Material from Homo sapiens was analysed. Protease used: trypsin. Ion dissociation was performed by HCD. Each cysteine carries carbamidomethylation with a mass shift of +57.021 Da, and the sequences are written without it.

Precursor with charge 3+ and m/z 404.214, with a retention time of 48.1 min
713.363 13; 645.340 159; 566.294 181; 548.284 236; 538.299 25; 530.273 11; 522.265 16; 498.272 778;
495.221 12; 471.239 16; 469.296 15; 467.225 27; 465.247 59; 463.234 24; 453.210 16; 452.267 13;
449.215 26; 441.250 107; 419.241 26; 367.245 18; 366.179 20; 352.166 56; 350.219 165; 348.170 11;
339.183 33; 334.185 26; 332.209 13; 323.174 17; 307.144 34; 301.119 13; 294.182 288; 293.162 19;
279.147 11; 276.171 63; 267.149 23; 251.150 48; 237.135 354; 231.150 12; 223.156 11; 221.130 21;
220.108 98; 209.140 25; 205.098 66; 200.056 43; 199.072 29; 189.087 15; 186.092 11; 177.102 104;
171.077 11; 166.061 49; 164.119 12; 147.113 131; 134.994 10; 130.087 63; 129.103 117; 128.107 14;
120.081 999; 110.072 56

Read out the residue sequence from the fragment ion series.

From precursor m/z 404.214 and charge 3+, the neutral mass comes to 1209.620 Da.

y ladder (C-terminus first), start = water + proton (19.018):
y1 147.113: +128.095 = K
y2 294.182: +147.069 = F
y3 441.250: +147.068 = F
y4 498.272: +57.022 = G
y5 645.340: +147.068 = F
Gap between the last y ion and the whole peptide (MH+): 565.29 = residues left unassigned

From the N-terminus, the b series, with one proton (1.007) as its origin:
b2 237.135: +236.128 = a gap that may be H + V (this step gives no order)
b3 350.219: +113.084 = L/I
b4 465.247: +115.028 = tentatively D
b5 566.294: +101.047 = T
b6 713.363: +147.069 = F

Sequence with mass gaps: [gap 236.128]L[gap 115.028]TFGFFK. Read L as L or I.

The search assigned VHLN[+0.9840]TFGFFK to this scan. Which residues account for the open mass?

236.128: VH, 236.127 by calculation
115.028: N[+0.9840], 115.027 by calculation
Its calculated mass is 1209.618 Da, and the precursor gives 1209.620.

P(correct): 99%
Fragment annotation:
110.072 immonium H
120.081 immonium F
129.103 y1-H2O
130.087 y1-NH3
147.113 y1
177.102 internal-FG-CO
205.098 internal-FG
209.140 a2
221.130 y3²⁺
223.156 internal-HL-CO
237.135 b2
251.150 internal-HL
276.171 y2-H2O
294.182 y2
323.174 y5²⁺
332.209 b3-H2O
350.219 b3
352.166 internal-FGF
366.179 internal-HLN[+0.9840]
441.250 y3
465.247 b4
467.225 internal-HLN[+0.9840]T
498.272 y4
538.299 a5
548.284 b5-H2O
566.294 b5
645.340 y5
713.363 b6